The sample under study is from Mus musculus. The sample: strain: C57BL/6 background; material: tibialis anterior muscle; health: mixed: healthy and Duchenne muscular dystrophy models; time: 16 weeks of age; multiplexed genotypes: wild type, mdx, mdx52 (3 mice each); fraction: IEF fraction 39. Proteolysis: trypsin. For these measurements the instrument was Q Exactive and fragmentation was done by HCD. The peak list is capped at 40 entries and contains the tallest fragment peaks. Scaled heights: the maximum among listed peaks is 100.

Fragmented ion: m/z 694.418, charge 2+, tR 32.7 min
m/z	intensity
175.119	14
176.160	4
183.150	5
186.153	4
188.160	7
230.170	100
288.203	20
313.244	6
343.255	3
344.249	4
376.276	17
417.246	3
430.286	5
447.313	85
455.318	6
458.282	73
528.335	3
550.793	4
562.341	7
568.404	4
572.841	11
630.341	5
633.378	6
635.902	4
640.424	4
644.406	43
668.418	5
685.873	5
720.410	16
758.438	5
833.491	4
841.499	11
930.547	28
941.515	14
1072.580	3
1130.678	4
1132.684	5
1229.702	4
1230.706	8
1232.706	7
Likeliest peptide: [+229.1629]-K[+100.0160]PISADAK[+229.1629]
Posterior probability: 90%
Close rivals: none found
Theoretical neutral mass: 1386.8124 Da | Bond coverage: 7 of 7 | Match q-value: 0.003 | Source protein: Four and a half LIM domains protein 1 (Fhl1, P97447) | Position in protein: 45-52 | Protein's organism: Mus musculus | Measured neutral mass: 1386.821 Da | Stretches of unproven order: none
Explained peaks: cleaved tag = 230.17; y(1) = 376.28; y(6)++ = 417.25; a(1) = 430.29; y(2) = 447.31; b(1) = 458.28; y(3) = 562.34; y(4) = 633.38; a(3) = 640.42; b(3) = 668.42; y(5) = 720.41; y(6) = 833.49; y(7) = 930.55; b(6) = 941.52